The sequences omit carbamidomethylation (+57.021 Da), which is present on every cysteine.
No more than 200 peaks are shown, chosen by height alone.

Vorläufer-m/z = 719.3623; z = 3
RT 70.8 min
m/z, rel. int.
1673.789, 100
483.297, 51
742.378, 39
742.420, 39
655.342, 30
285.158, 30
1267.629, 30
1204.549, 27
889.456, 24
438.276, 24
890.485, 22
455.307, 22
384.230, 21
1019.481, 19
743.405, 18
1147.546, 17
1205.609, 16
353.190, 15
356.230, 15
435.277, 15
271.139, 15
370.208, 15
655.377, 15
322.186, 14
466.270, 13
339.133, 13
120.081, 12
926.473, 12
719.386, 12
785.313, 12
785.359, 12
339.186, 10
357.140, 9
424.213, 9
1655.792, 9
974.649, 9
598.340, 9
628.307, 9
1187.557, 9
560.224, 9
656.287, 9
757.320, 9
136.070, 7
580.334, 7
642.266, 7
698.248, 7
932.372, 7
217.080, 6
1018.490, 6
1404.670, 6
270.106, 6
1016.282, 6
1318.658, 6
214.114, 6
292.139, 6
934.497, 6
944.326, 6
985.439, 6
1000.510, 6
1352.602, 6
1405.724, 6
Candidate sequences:
- IGNVVPGDSIGEEFSGYIFR (confident)
Molecular formula: C98H146N24O31
Monoisotopic mass: 2155.0586 Da
Precursor mass error: +3.0 ppm
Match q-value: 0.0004
Precursor neutral mass: 2155.065 Da
Order not shown by the fragments: I1-N3, G7-D8, S9-I10, S15-G16, F19-R20
Fragment assignments: 120.081 imm(F); 271.139 int(GNV); 285.158 b3; 322.186 y2; 356.230 a4; 357.140 int(PGDS); 370.208 int(GNVV); 384.230 b4; 435.277 y3; 466.270 b5-NH3; 483.297 b5; 580.334 b6; 598.340 y4; 742.378 y6; 889.456 y7; 934.497 b10-H2O; 1000.510 y8-H2O; 1018.490 y8; 1147.546 y9; 1187.557 y10-NH3; 1204.549 y10; 1267.629 b13; 1404.670 y12; 1655.792 y15-H2O; 1673.789 y15

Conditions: Digestion enzyme: trypsin.